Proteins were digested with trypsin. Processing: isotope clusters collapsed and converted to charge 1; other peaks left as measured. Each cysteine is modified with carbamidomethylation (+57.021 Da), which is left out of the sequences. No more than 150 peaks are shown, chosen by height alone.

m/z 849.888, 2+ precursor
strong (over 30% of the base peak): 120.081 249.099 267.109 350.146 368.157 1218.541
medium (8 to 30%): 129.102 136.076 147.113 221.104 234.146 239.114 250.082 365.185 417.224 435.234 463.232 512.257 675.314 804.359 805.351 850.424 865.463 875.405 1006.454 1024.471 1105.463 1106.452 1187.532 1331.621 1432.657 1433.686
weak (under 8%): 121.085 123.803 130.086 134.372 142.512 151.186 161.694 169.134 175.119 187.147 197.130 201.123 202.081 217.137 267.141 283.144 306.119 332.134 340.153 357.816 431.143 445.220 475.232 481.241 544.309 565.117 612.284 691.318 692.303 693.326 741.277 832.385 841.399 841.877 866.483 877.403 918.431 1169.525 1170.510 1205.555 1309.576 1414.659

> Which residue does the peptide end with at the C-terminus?
K, lysine.

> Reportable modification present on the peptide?
None to report.

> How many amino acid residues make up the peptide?
The peptide has 14 residues.

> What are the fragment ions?
ion	m/z
y1 +K	147.113
y2 +S	234.146
y3 +M	365.185
y4 +F	512.257
y5 +Y	675.314
y6 +E	804.359
y7 +A	875.405
y9 +DD	1105.463
y10 +L	1218.541
y11 +I	1331.621
y12 +T	1432.657
b2 +EH	267.109
b3 +T	368.157
b4 +I	481.241
b9	1024.471
b10 +Y	1187.532
y1-H2O	129.102
y1-NH3	130.086
y12-H2O	1414.659
b2-H2O	249.099
b3-H2O	350.146
b4-H2O	463.232
b8-H2O	877.403
b9-H2O	1006.454
b10-H2O	1169.525
a2	239.114
internal DDAE	431.143
imm F	120.081
imm Y	136.076
imm F isotope	121.085

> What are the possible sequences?
EHTILDDAEYFMSK, probability 99%

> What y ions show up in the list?
y1, y2, y3, y4, y5, y6, y7, y9, y10, y11 and y12.

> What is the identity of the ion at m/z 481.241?
Peak at m/z 481.241, assigned b4: the first 4 residues (EHTI), charge 1+.

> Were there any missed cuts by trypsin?
None.

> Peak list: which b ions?
b2, b3, b4, b9 and b10.